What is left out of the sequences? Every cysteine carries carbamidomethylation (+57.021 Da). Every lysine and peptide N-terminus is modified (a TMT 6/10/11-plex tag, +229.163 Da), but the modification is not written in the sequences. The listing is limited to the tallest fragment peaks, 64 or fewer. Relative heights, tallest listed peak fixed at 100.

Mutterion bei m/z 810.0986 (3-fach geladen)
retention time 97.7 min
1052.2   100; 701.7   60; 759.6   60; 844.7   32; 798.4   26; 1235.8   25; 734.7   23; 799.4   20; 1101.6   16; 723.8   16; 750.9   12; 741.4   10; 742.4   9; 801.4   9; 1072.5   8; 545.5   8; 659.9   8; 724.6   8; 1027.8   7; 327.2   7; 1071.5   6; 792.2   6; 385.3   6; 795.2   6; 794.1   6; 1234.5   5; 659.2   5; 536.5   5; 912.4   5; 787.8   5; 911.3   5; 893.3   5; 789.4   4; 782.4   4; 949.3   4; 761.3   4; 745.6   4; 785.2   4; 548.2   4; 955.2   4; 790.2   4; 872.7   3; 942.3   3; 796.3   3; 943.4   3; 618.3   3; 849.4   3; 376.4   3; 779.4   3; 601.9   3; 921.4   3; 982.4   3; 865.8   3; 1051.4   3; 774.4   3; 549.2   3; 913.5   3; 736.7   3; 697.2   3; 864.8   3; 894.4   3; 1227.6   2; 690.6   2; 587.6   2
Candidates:
  EHQNFFGLDEALGPVAVSLR, probability 99%
Theoretical neutral mass: 2427.2749 Da
Intensity explained: 26%
Bond coverage: 4 of 19
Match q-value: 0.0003
Organism: Mus musculus
Neutral mass: 2427.274 Da
Order not shown by the fragments: E1-E10, P14-R20
Identified fragments:
741.4: y7
798.4: y8
723.8: b10^2
759.6: b11^2
844.7: b13^2
1072.5: b7-17
545.5: b7^2 or y5

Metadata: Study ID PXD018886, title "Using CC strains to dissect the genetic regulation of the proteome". Species of origin: Mus musculus. The sample: material: liver; strain: Collaborative Cross inbred strains (mixed); mixed: 10 Collaborative Cross mice of both sexes plus pooled reference channel. Enzyme used for proteolysis: trypsin. Spectra were recorded on Orbitrap Fusion Lumos using CID fragmentation. Fragment m/z values are accurate only to about 0.5.